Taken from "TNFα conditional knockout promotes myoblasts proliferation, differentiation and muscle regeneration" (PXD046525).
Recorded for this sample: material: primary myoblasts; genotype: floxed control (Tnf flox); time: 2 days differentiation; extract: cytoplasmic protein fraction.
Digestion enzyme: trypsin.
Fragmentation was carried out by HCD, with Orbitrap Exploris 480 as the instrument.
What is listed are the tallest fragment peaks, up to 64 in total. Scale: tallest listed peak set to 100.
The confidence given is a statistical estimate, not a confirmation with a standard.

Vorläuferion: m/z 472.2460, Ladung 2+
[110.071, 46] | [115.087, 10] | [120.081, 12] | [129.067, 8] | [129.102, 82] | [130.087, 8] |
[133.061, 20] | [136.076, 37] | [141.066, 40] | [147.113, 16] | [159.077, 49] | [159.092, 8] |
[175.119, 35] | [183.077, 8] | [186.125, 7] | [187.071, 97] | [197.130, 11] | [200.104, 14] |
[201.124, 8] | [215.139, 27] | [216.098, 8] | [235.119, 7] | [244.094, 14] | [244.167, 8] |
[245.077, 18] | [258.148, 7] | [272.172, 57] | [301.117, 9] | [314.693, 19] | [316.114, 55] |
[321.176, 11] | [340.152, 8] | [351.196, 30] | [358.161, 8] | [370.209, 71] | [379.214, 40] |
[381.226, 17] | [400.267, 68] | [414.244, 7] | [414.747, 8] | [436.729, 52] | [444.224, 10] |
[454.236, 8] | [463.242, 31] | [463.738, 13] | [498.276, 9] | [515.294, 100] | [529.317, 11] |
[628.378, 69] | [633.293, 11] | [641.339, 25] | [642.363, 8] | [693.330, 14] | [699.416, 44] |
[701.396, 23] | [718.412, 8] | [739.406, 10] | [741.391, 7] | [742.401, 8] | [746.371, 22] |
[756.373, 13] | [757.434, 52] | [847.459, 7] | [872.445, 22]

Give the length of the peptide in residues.
8 residues.

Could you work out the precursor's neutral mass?
Neutral mass = 2 × (m/z − 1.00728) = 942.477 Da.

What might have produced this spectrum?
* ADELDKPR, probability 0.99

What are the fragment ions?
a_2	159.077
y_1	175.119
b_2	187.071
int DE	245.077
y_4++	258.148
y_2	272.172
y_5++	314.693
b_3	316.114
int DEL-H2O	340.152
int DEL	358.161
y_6-H2O++	370.209
y_6++	379.214
y_3	400.267
y_7++	436.729
precursor-H2O++	463.242
precursor-NH3++	463.738
y_4	515.294
y_5	628.378
y_6-H2O	739.406
y_7	872.445

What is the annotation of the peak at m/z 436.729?
That's y_7++ at m/z 436.729, in other words the last 7 residues (DELDKPR), charge 2+.

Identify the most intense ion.
That peak, m/z 515.294, is y_4: the last 4 residues (DKPR), charge 1+.

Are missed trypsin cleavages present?
No, none.

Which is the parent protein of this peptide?
Craniofacial development protein 1 (Cfdp1, O88271), residues 147 to 154.